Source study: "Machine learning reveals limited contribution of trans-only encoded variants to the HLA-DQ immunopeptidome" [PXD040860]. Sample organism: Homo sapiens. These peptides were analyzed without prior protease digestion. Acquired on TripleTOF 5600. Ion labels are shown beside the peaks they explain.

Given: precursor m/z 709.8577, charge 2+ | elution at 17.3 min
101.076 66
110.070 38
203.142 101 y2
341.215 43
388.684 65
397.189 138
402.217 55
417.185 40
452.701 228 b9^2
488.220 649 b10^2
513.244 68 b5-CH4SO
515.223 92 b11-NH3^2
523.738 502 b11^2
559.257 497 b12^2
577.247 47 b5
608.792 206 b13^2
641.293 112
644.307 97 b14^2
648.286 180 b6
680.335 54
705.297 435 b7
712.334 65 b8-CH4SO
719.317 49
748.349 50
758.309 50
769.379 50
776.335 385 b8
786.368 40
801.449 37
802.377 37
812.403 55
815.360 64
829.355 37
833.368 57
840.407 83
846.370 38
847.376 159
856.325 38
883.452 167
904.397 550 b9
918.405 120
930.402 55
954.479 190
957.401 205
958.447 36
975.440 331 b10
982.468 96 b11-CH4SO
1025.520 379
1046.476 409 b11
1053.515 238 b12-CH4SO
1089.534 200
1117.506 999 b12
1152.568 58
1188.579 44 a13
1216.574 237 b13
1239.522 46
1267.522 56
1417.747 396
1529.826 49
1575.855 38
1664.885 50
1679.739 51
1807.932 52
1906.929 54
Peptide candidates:
- ASRDM(ox)AGAQAAAVAL (near certain)
Formula: C57H99N19O21S | Calculated monoisotopic mass: 1417.6984 Da | Backbone bonds with an ion: 10 of 14 | Species: Homo sapiens | Observed mass: 1417.701 Da | Residues whose order the peaks leave open: A1-M5